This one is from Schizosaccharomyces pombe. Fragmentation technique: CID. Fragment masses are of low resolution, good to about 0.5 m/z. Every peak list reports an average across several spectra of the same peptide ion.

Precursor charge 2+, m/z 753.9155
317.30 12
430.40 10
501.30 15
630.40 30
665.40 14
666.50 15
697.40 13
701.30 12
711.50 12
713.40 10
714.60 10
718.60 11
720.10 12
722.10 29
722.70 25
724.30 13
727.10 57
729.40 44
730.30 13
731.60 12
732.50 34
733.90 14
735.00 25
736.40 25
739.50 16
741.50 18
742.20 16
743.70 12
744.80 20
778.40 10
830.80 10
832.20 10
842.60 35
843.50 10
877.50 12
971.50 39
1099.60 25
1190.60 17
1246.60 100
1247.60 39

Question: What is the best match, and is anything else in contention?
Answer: IM[Oxidation]FQEIVEALGLK
ID confidence: 0.99
Close rivals: none close

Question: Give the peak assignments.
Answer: 317.30 [y3 +GLK] | 430.40 [y4 +L] | 501.30 [y5 +A] | 630.40 [y6 +E] | 729.40 [y7 +V] | 842.60 [y8 +I] | 971.50 [y9 +E] | 1099.60 [y10 +Q] | 1246.60 [y11 +F] | 697.40 [y12(2+) +M[Oxidation]] | 665.40 [b5] | 778.40 [b6 +I] | 877.50 [b7 +V] | 1190.60 [b10 +EAL] | 744.80 [precursor-H2O(2+)] | 730.30 [y7 isotope] | 843.50 [y8 isotope]